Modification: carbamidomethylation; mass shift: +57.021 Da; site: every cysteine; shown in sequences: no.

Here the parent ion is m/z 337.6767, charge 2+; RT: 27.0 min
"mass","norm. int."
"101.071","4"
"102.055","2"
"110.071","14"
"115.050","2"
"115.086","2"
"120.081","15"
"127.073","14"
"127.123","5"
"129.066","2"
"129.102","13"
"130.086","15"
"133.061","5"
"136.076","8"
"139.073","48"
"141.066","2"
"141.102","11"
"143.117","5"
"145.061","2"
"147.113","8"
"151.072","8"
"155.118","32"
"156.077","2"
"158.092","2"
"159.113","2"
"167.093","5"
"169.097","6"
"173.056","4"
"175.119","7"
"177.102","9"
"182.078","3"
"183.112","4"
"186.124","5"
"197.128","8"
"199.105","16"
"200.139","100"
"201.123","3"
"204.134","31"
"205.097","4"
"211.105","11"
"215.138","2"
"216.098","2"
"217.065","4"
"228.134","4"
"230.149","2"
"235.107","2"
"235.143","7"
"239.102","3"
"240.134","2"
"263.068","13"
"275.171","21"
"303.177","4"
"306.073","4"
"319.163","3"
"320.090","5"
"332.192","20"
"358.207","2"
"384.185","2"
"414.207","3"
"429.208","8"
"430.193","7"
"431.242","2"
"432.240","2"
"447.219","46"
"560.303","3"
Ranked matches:
- AGVENGK (prob. 60%)
Precursor neutral mass: 673.339 Da
Peak assignments:
200.139	a3
447.219	y4
204.134	y2
130.086	y1-NH3
129.102	y1-H2O
429.208	y4-H2O
147.113	y1
430.193	y4-NH3
186.124	y2-H2O
101.071	a2
228.134	b3
129.066	b2
102.055	imm E

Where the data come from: The biological source of the sample is Homo sapiens. For digestion, trypsin was used. Mass spectrometer Q Exactive, fragmentation HCD.